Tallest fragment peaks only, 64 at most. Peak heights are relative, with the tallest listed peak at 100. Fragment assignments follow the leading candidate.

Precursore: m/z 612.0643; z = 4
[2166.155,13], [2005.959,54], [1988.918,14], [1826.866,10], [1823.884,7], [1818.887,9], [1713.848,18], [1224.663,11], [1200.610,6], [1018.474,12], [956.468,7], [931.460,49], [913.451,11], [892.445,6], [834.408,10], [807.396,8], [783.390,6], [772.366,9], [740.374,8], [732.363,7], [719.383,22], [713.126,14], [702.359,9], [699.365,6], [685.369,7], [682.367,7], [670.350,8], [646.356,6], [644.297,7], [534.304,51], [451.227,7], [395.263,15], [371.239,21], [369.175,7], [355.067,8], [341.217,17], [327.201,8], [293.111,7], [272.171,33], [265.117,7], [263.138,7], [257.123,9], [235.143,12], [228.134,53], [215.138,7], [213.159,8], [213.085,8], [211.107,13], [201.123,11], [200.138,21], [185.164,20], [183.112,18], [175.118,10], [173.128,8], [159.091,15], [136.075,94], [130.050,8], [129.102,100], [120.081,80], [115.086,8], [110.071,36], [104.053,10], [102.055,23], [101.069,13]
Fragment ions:
175.118 y1
272.171 y2
371.239 y3
534.304 y4
719.383 y6
834.408 y7
931.460 y8
1713.848 y15
2005.959 y17
228.134 b2
341.217 b3
892.445 b16(2+)
956.468 b17(2+)
913.451 y8-18
1988.918 y17-17
211.107 b2-17
200.138 a2
173.128 internal LS-28
183.112 internal LS-18
185.164 internal LV-28
201.123 internal LS
213.085 internal PD
213.159 internal LV
235.143 internal VY-28
263.138 internal VY
265.117 internal YE-28
293.111 internal YE
327.201 internal NLV
101.069 immonium Q
102.055 immonium E
110.071 immonium H
136.075 immonium Y
Best candidate: LNLVYETTDKHLSPDGQYVPR
Assignment confidence: 0.99
Modifications: none
Formula: C109H169N29O35
Calculated mass: 2444.2336 Da
Explained intensity: 61%
Protein: Anterior gradient protein 2 homolog (Agr2, O88312)
Residues: 107-127
Protein's organism: Mus musculus
Precursor neutral mass: 2444.228 Da
Residues the ladder does not order: L1-N2, Y5-E6, T7-S13

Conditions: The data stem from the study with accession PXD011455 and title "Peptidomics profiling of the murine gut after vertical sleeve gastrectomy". Sampled organism(s): Mus musculus. Conditions of this sample: extract: 80% acetonitrile supernatant, HLB solid phase extraction, reduced and alkylated peptides. Prep note: protease digestion skipped. Mass spectrometer: Q Exactive.